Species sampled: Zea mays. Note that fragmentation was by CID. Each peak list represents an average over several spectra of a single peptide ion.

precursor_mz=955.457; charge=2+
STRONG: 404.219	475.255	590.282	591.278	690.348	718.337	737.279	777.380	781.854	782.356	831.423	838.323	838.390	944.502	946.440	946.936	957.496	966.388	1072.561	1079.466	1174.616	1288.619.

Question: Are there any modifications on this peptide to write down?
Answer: Yes, namely carbamidomethylation on C4.

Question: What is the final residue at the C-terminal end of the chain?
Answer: Arginine, i.e. R.

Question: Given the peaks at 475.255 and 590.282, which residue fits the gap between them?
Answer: A gap of 115.027 fits aspartate (D), residue mass 115.027.

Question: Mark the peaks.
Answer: 404.219 is y(3), 475.255 is y(4), 590.282 is y(5), 718.337 is y(6), 831.423 is y(7), 944.502 is y(8), 1072.561 is y(10), 1288.619 is y(12), 781.854 is y(14)++, 838.390 is y(15)++, 737.279 is b(6), 838.323 is b(7), 966.388 is b(9), 1079.466 is b(10), 946.440 is parent-H2O++, 946.936 is parent-NH3++, 591.278 is y(5) isotope, 782.356 is y(14)++ isotope

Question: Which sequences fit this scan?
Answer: SFIC[+57.0215]NDTGALLQDAQTR
Probability: 0.99
Runners-up: none found